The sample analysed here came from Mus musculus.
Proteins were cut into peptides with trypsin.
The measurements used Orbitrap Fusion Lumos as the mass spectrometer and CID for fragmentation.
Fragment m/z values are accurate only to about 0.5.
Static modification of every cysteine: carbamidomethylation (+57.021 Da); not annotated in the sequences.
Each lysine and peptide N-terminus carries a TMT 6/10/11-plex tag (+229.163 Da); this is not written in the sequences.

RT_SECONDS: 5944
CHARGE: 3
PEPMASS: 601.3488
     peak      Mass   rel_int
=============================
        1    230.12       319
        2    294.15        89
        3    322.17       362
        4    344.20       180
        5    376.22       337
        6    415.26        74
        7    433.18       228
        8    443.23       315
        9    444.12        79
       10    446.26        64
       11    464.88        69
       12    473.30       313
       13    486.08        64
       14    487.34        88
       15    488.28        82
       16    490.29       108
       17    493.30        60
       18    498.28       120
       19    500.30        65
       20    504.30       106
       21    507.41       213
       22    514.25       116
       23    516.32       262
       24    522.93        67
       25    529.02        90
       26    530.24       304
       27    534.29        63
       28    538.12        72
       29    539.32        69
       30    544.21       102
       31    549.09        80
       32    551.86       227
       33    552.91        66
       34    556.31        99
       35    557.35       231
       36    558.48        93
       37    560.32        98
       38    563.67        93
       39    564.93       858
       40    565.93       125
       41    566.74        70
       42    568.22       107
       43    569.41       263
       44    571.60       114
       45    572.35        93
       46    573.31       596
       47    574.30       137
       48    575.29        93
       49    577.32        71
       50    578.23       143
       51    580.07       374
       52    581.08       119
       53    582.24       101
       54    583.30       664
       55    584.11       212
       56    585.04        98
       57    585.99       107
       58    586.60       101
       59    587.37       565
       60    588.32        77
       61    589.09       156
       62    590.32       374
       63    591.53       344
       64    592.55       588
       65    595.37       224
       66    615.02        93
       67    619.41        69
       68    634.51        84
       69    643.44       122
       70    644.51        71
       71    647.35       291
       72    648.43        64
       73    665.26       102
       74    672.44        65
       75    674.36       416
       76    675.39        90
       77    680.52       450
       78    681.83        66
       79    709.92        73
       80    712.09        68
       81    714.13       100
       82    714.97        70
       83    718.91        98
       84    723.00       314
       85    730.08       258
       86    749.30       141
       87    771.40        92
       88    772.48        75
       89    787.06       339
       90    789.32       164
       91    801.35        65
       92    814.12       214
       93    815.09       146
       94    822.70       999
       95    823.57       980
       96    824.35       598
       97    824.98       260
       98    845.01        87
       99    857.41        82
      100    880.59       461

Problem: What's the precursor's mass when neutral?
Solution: Neutral mass = 3 × (m/z − 1.00728) = 1801.025 Da.

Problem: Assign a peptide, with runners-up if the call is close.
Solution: {"NVFGPIRDSPNK": "very strong"}

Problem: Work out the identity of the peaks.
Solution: 564.93 = b(8)^2, 573.31 = b(3)-NH3, 587.37 = y(3), 680.52 = y(10)^2, 674.36 = y(4), 590.32 = b(3), 376.22 = y(1), 443.23 = b(2), 473.30 = y(6)^2, 530.24 = y(7)^2, 647.35 = b(4), 730.08 = y(11)^2, 507.41 = b(7)^2, 344.20 = b(1), 789.32 = y(5), 578.23 = y(8)^2, 574.30 = b(3)-NH3 isotope, 490.29 = y(2), 714.13 = b(11)^2, 572.35 = b(3)-H2O, 771.40 = y(5)-H2O, 675.39 = y(4) isotope, 857.41 = b(6), 444.12 = b(2) isotope, 588.32 = y(3) isotope, 415.26 = a(2), 648.43 = b(4) isotope

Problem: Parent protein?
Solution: Cochlin (Coch, Q62507), residues 458 to 469.

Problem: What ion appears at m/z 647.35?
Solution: m/z 647.35 is due to b(4), that is, the first 4 residues (NVFG), charge 1+.

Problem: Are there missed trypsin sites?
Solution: Yes; the enzyme missed 1, after R7.